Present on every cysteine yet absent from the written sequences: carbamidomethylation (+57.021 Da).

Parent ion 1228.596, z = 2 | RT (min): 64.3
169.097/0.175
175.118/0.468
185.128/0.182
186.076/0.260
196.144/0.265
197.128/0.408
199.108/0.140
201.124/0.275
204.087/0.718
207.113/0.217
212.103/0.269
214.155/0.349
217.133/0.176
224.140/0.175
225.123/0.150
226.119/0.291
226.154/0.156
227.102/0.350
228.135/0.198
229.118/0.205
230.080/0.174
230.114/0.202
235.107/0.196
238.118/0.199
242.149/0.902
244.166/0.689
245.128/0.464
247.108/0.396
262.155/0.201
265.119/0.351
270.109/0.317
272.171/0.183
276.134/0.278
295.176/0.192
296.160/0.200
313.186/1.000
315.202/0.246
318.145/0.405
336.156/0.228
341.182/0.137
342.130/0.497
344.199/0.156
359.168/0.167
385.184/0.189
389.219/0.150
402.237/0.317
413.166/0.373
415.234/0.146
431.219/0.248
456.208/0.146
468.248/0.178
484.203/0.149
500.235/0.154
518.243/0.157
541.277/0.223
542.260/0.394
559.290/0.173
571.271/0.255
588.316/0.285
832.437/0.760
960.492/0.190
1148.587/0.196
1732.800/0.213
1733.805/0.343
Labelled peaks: 212.10 is TGA-H2O internal, 214.16 is a(2)+, 224.14 is b(2)-H2O+, 225.12 is b(2)-NH3+, 226.12 is GAP internal, 226.15 is y(2)-H2O+, 230.11 is TGA internal, 242.15 is b(2)+, 244.17 is y(2)+, 295.18 is b(3)-H2O+, 296.16 is b(3)-NH3+, 313.19 is b(3)+, 315.20 is y(3)+, 318.15 is AYT-H2O internal, 336.16 is AYT internal, 342.13 is PED internal, 402.24 is y(4)+, 413.17 is PEDA internal, 484.20 is PEDAA internal, 518.24 is PFWS internal, 559.29 is b(5)-H2O+, 588.32 is y(5)+, 832.44 is y(7)+, 960.49 is y(9)+, 1148.59 is y(11)+, 1732.80 is y(17)+, 1733.81 is y(17)+ 13C
Candidates:
  QLAYTFPEDAATSTGAPFWSAPK (confidence 90%)
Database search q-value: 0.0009 | Stretches of unproven order: Q1-L2, Y4-F6, P7-T12, S13-T14, G15-A16, P17-F18, P22-K23

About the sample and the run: Enzyme: trypsin. The experiment used HCD for fragmentation.